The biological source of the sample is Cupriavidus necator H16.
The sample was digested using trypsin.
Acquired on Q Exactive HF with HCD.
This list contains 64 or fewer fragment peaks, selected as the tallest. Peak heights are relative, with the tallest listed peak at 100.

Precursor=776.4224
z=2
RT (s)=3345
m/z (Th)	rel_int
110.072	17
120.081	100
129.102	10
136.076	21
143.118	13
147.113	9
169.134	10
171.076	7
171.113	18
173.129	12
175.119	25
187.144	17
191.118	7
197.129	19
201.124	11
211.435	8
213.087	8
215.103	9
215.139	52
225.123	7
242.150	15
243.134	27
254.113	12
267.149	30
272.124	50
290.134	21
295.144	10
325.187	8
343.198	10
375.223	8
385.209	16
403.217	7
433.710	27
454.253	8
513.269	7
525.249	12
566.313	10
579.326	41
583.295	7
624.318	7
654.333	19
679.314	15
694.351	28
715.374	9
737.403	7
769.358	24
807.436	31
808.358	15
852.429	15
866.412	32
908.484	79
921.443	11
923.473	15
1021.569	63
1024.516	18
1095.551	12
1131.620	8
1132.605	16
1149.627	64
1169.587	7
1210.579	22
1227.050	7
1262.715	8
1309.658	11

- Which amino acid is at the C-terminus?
  R = arginine.

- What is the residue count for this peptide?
  14 residues long.

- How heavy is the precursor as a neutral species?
  Multiplying (m/z − 1.00728) by 2 gives a neutral mass of 1550.830 Da.

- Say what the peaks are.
  y1 +R = 175.119, y5 = 579.326, y6 +D = 694.351, y7 +L = 807.436, y8 +T = 908.484, y9 +L = 1021.569, y10 +Q = 1149.627, y11 +I = 1262.715, b3 +TST = 290.134, b4 +I = 403.217, y10-H2O = 1131.620, y10-NH3 = 1132.605, y10-H2O++ = 566.313, b2-H2O = 171.076, b3-H2O = 272.124, b4-H2O = 385.209, b5-H2O = 513.269, a4 = 375.223, TI-CO internal = 187.144, TI-H2O internal = 197.129, TI internal = 215.139, IQ internal = 242.150, TIQ-H2O internal = 325.187, TIQ internal = 343.198, immonium F = 120.081

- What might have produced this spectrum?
  TSTIQLTLDGSFLR (0.99)

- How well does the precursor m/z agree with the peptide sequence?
  Calc. m/z 776.4225, error -0.1 ppm.

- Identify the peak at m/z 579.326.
  The signal at m/z 579.326 corresponds to y5, namely the last 5 residues (GSFLR), charge 1+.

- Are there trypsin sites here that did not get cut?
  No missed cleavages.

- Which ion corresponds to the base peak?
  mz=120.081; ion=immonium F; description=the immonium ion of phenylalanine